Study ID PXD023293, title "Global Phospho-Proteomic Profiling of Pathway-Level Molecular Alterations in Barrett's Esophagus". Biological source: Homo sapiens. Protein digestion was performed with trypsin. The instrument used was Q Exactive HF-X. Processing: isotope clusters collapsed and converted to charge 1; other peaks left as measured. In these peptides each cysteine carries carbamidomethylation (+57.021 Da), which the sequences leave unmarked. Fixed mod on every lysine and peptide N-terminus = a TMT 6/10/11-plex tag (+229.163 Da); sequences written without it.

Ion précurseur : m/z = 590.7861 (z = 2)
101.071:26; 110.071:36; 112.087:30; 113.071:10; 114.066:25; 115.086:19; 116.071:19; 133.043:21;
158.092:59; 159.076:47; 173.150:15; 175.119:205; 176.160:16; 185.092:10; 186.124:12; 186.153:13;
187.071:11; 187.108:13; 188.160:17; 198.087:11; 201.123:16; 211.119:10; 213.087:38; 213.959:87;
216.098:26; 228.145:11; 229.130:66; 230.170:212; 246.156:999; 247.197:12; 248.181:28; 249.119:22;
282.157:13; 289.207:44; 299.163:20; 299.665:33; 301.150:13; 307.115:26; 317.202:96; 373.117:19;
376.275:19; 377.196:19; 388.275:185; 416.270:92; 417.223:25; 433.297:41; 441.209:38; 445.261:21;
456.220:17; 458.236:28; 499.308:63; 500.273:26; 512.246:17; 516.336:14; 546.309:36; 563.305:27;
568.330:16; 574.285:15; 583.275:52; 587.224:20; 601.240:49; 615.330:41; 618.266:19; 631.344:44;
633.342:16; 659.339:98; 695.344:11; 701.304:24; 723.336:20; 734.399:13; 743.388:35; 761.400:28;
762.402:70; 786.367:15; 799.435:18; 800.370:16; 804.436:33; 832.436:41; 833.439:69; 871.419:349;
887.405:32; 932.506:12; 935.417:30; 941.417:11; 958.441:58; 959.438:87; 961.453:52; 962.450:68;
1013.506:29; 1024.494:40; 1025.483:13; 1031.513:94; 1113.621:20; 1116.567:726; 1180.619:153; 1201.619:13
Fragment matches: y1 = 175.12, y2 = 246.16, y4 = 458.24, y5 = 618.27, b1 = 317.20, b2 = 416.27, b3 = 563.31, b4 = 723.34, b6 = 935.42, y1-17 = 158.09, y2-18 = 228.15, y2-17 = 229.13, y4-17 = 441.21, y5-17 = 601.24, y6-64 = 701.30, y7-64 = 800.37, b3-64 = 499.31, b4-64 = 659.34, b6-64 = 871.42, a1 = 289.21, a2 = 388.28, a4 = 695.34, int. CPD = 373.12, immonium R-17 = 112.09, immonium C(cam) = 133.04, cleaved tag = 230.17
Proposed sequence: SVM[+15.9949]CPDAR - 99%
Elemental formula: C44[13C]4H82N13[15N]O16S2
Calculated monoisotopic mass: 1179.5579 Da
Precursor mass error: -0.2 ppm
Explained intensity: 50%
Backbone bonds with an ion: 6 of 7
Organism: Homo sapiens
Measured neutral mass: 1179.558 Da
Peptide ends: one end was not made by the enzyme
Stretches of unproven order: P5-D6